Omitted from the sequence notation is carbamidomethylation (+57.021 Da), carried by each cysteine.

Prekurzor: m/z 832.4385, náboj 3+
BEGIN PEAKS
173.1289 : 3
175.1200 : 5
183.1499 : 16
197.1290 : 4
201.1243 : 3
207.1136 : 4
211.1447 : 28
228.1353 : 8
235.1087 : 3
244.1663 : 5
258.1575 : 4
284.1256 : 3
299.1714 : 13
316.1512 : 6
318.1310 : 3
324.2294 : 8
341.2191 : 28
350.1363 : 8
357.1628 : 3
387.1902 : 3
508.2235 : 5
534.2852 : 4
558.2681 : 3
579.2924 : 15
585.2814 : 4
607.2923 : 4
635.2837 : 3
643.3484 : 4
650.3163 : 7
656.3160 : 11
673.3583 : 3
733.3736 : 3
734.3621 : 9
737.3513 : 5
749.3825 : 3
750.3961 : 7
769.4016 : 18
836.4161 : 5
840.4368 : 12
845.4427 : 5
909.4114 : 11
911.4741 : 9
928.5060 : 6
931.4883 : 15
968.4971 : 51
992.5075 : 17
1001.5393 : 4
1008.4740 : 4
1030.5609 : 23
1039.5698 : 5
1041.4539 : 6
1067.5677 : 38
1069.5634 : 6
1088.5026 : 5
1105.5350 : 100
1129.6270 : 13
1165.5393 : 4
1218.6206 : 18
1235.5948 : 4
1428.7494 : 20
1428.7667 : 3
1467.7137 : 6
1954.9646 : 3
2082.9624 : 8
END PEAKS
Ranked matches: {"TGAFHAAIAAGVPIIPVCVSNTSNK": "99%"}
Modified residues: only the fixed ones | Formula: C110H179N31O33S | Calculated mass: 2494.3002 Da | Precursor neutral mass: 2494.294 Da | Residues whose order the peaks leave open: T1-A6, P13-I14, S20-K25
Peak assignments: {"1105.5350": "y10", "968.4971": "b11", "1067.5677": "b12", "211.1447": "PI internal", "1428.7494": "y13", "1218.6206": "y11", "769.4016": "b8", "183.1499": "PI-CO internal", "299.1714": "AAGV internal", "840.4368": "b9", "656.3160": "b7", "909.4114": "y8", "911.4741": "b10", "228.1353": "AGV internal", "324.2294": "PII internal", "650.3163": "y6", "1039.5698": "a12", "1088.5026": "y10-NH3", "585.2814": "b6", "197.1290": "VP internal", "534.2852": "b12++", "1008.4740": "y9", "749.3825": "y7", "357.1628": "PVC internal"}

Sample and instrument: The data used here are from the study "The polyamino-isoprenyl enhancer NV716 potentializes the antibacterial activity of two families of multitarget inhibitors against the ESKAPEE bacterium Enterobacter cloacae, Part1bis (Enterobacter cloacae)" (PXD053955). The sample material stems from Enterobacter cloacae. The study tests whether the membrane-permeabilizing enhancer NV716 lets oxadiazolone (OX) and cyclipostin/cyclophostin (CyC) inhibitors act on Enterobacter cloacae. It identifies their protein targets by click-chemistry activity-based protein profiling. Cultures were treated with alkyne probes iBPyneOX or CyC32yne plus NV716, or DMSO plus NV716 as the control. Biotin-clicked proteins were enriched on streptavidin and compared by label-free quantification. Experimental condition: strain: ATCC 23355; material: cell lysate; extract: streptavidin enrichment of click-labelled proteins. The proteins underwent trypsin digestion. The instrument was Q Exactive Plus. Fragment peaks have been charge-reduced to 1+ wherever their charge could be determined.